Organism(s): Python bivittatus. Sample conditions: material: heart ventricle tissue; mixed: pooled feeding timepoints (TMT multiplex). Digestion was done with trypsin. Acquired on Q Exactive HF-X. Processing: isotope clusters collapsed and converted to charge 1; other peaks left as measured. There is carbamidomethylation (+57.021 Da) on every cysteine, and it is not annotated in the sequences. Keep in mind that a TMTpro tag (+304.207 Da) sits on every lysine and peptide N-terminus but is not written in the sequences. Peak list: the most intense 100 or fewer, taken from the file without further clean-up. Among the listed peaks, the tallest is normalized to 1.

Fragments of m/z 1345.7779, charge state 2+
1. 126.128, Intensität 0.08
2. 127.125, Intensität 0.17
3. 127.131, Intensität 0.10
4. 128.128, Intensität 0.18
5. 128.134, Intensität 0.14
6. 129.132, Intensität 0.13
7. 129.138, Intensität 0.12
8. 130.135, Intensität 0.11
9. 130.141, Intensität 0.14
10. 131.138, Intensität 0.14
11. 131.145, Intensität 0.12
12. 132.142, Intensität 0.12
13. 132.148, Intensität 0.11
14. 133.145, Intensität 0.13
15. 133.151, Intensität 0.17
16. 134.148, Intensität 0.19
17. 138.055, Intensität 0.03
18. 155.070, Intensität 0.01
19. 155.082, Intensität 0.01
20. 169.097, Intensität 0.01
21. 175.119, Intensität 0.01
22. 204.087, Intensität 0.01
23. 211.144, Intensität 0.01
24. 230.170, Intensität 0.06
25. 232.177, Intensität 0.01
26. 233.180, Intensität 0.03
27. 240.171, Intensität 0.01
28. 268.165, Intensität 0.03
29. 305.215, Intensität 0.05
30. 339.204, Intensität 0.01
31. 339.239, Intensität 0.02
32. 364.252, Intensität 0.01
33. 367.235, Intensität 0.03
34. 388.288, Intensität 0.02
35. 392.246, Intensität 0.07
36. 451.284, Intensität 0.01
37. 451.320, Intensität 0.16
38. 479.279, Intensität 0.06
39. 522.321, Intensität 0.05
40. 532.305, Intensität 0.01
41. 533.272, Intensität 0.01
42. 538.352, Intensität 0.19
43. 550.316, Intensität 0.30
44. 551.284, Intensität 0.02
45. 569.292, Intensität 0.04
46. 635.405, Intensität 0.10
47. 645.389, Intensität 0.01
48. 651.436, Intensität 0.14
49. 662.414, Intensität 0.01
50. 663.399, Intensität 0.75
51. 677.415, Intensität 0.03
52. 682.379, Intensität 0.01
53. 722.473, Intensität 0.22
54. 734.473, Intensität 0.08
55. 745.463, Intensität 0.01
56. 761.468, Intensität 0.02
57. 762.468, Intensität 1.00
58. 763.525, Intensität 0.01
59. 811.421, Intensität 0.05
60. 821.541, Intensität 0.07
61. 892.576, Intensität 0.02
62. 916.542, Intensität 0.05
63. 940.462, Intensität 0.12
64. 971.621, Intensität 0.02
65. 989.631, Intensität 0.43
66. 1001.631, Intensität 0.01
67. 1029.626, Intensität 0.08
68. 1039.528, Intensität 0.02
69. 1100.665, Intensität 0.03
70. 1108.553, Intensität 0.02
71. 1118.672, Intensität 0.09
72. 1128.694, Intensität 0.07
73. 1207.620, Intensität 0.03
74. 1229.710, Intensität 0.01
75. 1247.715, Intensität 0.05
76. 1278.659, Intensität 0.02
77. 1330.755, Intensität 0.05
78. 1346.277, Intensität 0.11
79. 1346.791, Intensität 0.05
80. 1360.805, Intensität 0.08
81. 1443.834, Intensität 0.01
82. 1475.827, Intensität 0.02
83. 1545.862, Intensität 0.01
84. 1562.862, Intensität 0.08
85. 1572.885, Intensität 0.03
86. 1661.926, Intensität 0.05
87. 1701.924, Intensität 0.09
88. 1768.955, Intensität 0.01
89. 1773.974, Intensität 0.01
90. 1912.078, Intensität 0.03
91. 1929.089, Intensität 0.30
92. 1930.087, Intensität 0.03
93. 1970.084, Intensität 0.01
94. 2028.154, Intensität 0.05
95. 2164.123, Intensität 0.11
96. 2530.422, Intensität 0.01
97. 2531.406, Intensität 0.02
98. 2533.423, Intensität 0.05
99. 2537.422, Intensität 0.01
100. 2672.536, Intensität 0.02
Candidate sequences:
* SSAIVPGIVSDLEEPAVALSK (prob. 99%)
Modified residues: only the fixed ones | Molecular formula: C108[13C]14H206N24[15N]4O38 | Theoretical neutral mass: 2689.5399 Da | Precursor mass error: +0.5 ppm | Explained intensity: 87% | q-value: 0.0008 | Source protein: Protein AHNAK2 isoform X1 (AHNAK2, A0A9F5IB33) | Location: 3709-3729 | Organism: Python bivittatus | Precursor neutral mass: 2689.541 Da
Fragment annotation:
126.128 reporter ion
127.125 reporter ion
127.131 reporter ion
128.128 reporter ion
128.134 reporter ion
129.132 reporter ion
129.138 reporter ion
130.135 reporter ion
130.141 reporter ion
131.138 reporter ion
131.145 reporter ion
132.142 reporter ion
132.148 reporter ion
133.145 reporter ion
133.151 reporter ion
134.148 reporter ion
155.082 int(PG)
169.097 int(PA)
268.165 int(PGI)
305.215 whole tag
339.204 int(PAVA)
364.252 a1
367.235 int(IVPG)
392.246 b1
451.284 a2
451.320 y1
479.279 b2
522.321 a3
532.305 b3-H2O
538.352 y2
550.316 b3
569.292 int(PGIVSD)
635.405 a4
645.389 b4-H2O
651.436 y3
663.399 b4
722.473 y4
734.473 a5
762.468 b5
821.541 y5
892.576 y6
916.542 b7
971.621 y7-H2O
989.631 y7
1001.631 a8
1029.626 b8
1100.665 y8-H2O
1118.672 y8
1128.694 b9
1229.710 y9-H2O
1247.715 y9
1330.755 b11
1360.805 y10
1443.834 b12
1475.827 y11
1562.862 y12
1572.885 b13
1661.926 y13
1701.924 b14
1929.089 y16
1930.087 y16 M+1
2028.154 y17